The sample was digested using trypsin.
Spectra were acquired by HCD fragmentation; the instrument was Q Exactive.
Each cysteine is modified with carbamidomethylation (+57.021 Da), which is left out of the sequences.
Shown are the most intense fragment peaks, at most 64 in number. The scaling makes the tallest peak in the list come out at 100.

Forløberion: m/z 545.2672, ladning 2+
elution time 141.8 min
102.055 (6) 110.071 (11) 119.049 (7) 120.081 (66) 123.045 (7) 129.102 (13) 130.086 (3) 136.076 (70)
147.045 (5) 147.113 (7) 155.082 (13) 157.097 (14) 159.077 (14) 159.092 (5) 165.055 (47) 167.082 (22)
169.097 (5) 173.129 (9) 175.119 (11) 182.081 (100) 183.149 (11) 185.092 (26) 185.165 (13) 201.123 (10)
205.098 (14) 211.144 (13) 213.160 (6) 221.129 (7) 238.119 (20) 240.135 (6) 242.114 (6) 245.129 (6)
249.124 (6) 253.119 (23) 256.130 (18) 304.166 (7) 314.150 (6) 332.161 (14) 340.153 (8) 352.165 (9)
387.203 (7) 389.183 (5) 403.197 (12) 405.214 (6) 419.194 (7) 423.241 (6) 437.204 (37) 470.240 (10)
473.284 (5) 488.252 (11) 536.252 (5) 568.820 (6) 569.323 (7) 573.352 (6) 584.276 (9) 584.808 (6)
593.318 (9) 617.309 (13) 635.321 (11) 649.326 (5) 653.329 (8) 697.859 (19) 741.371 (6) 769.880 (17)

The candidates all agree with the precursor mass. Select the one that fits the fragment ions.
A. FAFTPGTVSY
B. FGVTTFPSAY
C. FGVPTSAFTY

B (FGVTTFPSAY). Ion types: b and y; matched: 1 for A, 9 for B and 3 for C.

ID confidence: 0.99
Matched peaks: y1 at 182.081, immonium Y at 136.076, immonium F at 120.081, y4 at 437.204, int PS at 185.092, y2 at 253.119, int PS-18 at 167.082, int PSA-18 at 238.119, int PSA at 256.130, b2 at 205.098, int GV at 157.097, int FPS at 332.161, int SA at 159.077, int GV-28 at 129.102, int FPSA at 403.197, b5-18 at 488.252, b6-18 at 635.321, int VT at 201.123, int VT-28 at 173.129, y5 at 584.276, b6 at 653.329, y3 at 340.153, b4-18 at 387.203, b3 at 304.166, y4-18 at 419.194, int TF-28 at 221.129, int FP at 245.129, b4 at 405.214, int FPS-18 at 314.150, int TF at 249.124